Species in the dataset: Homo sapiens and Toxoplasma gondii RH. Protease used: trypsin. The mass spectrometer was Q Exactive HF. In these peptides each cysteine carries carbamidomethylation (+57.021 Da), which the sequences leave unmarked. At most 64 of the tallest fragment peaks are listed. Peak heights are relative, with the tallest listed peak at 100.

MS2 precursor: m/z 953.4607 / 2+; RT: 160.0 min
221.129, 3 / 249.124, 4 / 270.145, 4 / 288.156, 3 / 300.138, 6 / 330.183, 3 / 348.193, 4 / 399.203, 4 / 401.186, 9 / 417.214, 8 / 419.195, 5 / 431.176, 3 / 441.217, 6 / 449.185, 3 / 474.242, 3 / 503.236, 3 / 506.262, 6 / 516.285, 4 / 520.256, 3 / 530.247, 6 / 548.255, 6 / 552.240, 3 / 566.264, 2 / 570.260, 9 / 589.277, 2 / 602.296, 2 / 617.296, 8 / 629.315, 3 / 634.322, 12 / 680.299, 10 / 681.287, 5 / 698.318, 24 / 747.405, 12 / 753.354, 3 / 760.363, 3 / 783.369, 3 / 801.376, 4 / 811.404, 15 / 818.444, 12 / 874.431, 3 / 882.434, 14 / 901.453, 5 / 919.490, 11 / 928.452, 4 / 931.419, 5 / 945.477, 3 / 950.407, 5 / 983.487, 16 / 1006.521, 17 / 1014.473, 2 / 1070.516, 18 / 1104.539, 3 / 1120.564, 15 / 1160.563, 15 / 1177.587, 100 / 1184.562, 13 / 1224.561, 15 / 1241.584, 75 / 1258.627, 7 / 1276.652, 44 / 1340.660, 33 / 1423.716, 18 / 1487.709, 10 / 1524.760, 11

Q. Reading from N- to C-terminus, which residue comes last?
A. K, lysine.

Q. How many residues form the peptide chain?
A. It has 17 residues.

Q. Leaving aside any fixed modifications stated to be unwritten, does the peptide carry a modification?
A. Yes, specifically oxidation on M15.

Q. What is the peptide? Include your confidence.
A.
1) MSVTFVGNSTAIQEM(ox)FK, near certain

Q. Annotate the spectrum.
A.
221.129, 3 int(TF-28) / 249.124, 4 int(TF) / 270.145, 4 int(SVT-18) / 288.156, 3 int(SVT) / 300.138, 6 b3-18 / 330.183, 3 int(VTF-18) / 348.193, 4 int(VTF) / 399.203, 4 n/a / 401.186, 9 b4-18 / 417.214, 8 n/a / 419.195, 5 b4 / 431.176, 3 n/a / 441.217, 6 y3 / 449.185, 3 n/a / 474.242, 3 n/a / 503.236, 3 n/a / 506.262, 6 y4-64 / 516.285, 4 n/a / 520.256, 3 n/a / 530.247, 6 n/a / 548.255, 6 b5-18 / 552.240, 3 n/a / 566.264, 2 b5 / 570.260, 9 y4 / 589.277, 2 n/a / 602.296, 2 n/a / 617.296, 8 n/a / 629.315, 3 n/a / 634.322, 12 y5-64 / 680.299, 10 n/a / 681.287, 5 y5-17 / 698.318, 24 y5 / 747.405, 12 y6-64 / 753.354, 3 n/a / 760.363, 3 n/a / 783.369, 3 n/a / 801.376, 4 n/a / 811.404, 15 y6 / 818.444, 12 y7-64 / 874.431, 3 n/a / 882.434, 14 y7 / 901.453, 5 n/a / 919.490, 11 y8-64 / 928.452, 4 n/a / 931.419, 5 n/a / 945.477, 3 n/a / 950.407, 5 n/a / 983.487, 16 y8 / 1006.521, 17 y9-64 / 1014.473, 2 n/a / 1070.516, 18 y9 / 1104.539, 3 n/a / 1120.564, 15 y10-64 / 1160.563, 15 n/a / 1177.587, 100 y11-64 / 1184.562, 13 y10 / 1224.561, 15 y11-17 / 1241.584, 75 y11 / 1258.627, 7 n/a / 1276.652, 44 y12-64 / 1340.660, 33 y12 / 1423.716, 18 y13-64 / 1487.709, 10 y13 / 1524.760, 11 y14-64